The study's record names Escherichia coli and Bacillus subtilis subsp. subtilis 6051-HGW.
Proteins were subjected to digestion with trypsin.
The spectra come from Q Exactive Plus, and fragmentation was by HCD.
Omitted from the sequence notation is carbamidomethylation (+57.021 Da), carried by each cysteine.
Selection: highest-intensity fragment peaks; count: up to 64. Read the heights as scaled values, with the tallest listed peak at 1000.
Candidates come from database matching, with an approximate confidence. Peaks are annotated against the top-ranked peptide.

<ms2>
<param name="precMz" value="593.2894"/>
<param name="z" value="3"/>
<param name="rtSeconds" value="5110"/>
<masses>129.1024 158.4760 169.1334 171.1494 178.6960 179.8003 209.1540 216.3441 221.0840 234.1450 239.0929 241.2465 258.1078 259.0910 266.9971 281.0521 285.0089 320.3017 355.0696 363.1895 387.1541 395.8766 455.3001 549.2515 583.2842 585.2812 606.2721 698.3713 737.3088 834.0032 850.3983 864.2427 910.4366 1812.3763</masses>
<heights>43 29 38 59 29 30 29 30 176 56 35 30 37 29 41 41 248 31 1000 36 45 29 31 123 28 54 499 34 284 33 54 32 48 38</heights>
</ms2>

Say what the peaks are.
234.15 = y(2) +SK, 363.19 = y(3) +E, 549.25 = y(5) +GE, 606.27 = y(6) +G, 737.31 = y(7) +M, 850.40 = y(8) +L, 698.37 = b(6), 129.10 = y(1)-H2O, 171.15 = a(2), 387.15 = int(QEE)

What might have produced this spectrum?
* VVQEELTELMGGEESK 99%

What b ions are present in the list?
b6.

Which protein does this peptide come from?
Signal recognition particle protein (ffh, P37105, Bacillus subtilis), residues 78 to 93.